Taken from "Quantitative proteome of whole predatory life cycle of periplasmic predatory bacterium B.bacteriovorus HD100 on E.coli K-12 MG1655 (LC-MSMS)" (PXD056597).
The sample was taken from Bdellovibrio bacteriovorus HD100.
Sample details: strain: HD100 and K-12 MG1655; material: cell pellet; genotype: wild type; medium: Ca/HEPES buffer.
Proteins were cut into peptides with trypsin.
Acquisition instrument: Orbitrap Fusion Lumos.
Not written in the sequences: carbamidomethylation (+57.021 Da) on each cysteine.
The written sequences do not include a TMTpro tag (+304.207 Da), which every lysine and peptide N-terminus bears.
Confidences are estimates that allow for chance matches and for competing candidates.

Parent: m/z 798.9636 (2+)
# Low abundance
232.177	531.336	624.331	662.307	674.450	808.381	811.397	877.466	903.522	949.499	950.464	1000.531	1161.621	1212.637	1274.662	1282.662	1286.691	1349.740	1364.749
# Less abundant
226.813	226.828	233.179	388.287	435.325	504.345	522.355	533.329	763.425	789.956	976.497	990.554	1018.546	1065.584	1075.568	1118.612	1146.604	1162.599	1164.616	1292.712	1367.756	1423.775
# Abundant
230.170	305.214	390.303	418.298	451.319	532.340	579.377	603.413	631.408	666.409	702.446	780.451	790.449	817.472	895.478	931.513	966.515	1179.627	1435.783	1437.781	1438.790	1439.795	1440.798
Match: LNVADNSGAK, probability 99%
Precursor mass error: -0.1 ppm | Matched intensity: 65% | Organism: Bdellovibrio bacteriovorus | Neutral mass: 1595.913 Da | Order not fixed by the main ion series: none
Assigned peaks:
whole tag: 305.214
a1: 390.303
b1: 418.298
y1: 451.319
a2: 504.345
y2: 522.355
b2: 532.340
y3: 579.377
a3: 603.413
b3: 631.408
y4: 666.409
a4: 674.450
b4: 702.446
y5-NH3: 763.425
y5: 780.451
parent-H2O++: 789.956
parent-NH3++: 790.449
b5: 817.472
y6-H2O: 877.466
y6: 895.478
a6: 903.522
b6: 931.513
y7: 966.515
a7: 990.554
b7-H2O: 1000.531
b7: 1018.546
y8: 1065.584
b8: 1075.568
a9: 1118.612
b9: 1146.604
y9-H2O: 1161.621
y9-NH3: 1162.599
y9: 1179.627